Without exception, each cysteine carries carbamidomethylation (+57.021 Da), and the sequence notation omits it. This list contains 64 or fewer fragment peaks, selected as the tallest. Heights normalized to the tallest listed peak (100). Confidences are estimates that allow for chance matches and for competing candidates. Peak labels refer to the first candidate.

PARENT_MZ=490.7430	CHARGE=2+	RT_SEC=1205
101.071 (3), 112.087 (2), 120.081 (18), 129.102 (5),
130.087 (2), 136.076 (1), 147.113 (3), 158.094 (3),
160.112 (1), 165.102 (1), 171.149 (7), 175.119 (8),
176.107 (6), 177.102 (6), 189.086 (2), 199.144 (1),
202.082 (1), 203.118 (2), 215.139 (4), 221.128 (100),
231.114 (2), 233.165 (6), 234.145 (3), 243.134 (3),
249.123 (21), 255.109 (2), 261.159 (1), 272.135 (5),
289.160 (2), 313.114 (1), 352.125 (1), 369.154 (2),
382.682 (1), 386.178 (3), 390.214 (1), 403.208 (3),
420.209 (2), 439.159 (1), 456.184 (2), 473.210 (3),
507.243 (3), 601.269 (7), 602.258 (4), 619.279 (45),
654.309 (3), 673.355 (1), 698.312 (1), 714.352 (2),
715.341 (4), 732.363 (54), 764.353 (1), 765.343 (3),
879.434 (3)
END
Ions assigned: 175.119: y1, 289.160: y2, 403.208: y3, 619.279: y5, 732.363: y6, 879.434: y7, 249.123: b2, 158.094: y1-NH3, 272.135: y2-NH3, 386.178: y3-NH3, 473.210: y4-NH3, 601.269: y5-H2O, 602.258: y5-NH3, 714.352: y6-H2O, 715.341: y6-NH3, 231.114: b2-H2O, 221.128: a2, 202.082: internal-SN, 215.139: internal-IE-CO, 233.165: internal-FI-CO, 243.134: internal-IE, 261.159: internal-FI, 112.087: imm(R-NH3), 120.081: imm(F)
Proposed sequence: TFIESNNR (confident, 99%)
Elemental formula: C41H65N13O15; Cleavages seen: 6 of 7; Measured neutral mass: 979.471 Da; Order taken from the database: E4-S5

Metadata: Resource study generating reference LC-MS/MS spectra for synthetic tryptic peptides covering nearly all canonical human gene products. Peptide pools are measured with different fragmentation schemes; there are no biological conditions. Experimental condition: run type: standard. Precursors were fragmented using HCD. Origin: chemical peptide synthesis.